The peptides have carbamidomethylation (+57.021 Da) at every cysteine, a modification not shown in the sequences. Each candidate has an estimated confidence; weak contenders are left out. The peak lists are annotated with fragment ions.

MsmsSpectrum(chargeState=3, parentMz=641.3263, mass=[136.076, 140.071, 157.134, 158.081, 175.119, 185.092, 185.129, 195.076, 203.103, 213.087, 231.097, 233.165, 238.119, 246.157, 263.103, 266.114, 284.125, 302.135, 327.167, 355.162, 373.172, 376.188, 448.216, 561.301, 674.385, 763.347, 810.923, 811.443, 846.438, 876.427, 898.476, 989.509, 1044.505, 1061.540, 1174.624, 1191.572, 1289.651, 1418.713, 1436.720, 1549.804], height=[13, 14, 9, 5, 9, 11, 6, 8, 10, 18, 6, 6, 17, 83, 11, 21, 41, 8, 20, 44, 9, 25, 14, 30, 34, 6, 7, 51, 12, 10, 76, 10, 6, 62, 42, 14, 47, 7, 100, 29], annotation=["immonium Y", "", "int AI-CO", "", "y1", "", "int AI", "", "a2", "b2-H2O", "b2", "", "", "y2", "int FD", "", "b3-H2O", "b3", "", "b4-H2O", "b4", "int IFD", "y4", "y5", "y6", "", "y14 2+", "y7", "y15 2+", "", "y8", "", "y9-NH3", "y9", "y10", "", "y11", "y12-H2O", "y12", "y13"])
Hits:
  ETAAIFDLYSHLLSDAR, 99%
Molecular formula: C86H132N22O28
Error: -0.6 ppm
Observed mass: 1920.957 Da
Residues whose order the peaks leave open: E1-T2, S14-D15

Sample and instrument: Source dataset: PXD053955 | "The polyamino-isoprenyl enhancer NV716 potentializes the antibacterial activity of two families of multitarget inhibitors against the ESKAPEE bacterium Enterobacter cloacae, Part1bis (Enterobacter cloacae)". In terms of species, the sample is from Enterobacter cloacae. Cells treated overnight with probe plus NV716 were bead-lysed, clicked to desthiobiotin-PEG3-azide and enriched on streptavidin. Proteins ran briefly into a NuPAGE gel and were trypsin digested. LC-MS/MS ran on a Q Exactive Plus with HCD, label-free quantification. The proteins were cleaved with trypsin. Mass spectrometer used: Q Exactive Plus. Where isotope peaks gave a fragment's charge, it was converted to its singly charged m/z.